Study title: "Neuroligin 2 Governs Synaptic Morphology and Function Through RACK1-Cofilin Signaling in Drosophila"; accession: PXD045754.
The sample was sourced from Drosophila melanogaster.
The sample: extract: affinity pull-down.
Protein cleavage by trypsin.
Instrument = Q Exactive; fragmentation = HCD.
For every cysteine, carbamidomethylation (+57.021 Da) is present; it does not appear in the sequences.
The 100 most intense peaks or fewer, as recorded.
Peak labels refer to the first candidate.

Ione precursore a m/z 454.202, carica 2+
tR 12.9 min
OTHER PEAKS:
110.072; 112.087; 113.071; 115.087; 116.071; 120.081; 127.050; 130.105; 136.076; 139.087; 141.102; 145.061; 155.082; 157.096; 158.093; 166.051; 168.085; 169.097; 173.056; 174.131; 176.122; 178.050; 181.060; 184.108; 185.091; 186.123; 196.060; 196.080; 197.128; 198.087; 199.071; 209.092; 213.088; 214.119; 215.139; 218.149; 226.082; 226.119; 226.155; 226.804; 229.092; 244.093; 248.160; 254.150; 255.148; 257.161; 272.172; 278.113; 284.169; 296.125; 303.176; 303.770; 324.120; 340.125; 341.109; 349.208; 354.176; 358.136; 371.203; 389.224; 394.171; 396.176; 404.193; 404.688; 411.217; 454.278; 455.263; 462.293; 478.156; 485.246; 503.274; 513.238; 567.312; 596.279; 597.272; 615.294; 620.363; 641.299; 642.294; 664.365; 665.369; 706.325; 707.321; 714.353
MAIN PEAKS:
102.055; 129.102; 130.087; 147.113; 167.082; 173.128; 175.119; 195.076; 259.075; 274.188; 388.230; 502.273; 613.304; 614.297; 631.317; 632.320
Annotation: 175.119 y1 +R, 274.188 y2 +V, 388.230 y3 +N, 502.273 y4 +N, 631.317 y5 +E, 158.093 y1-NH3, 257.161 y2-NH3, 371.203 y3-NH3, 485.246 y4-NH3, 613.304 y5-H2O, 714.353 y6-CH4SO, 213.088 b2-CH4SO, 259.075 b2-H2O, 102.055 a1, 340.125 internal ENN-H2O, 358.136 internal ENN, 112.087 imm. R-NH3, 176.122 y1 isotope, 503.274 y4 isotope, 632.320 y5 isotope
Plausible peptides:
1) EM(+15.99)ENNVR	near certain, 99%
Mods: oxidation on M2 | Elemental formula: C34H58N12O15S | Taxon: Drosophila melanogaster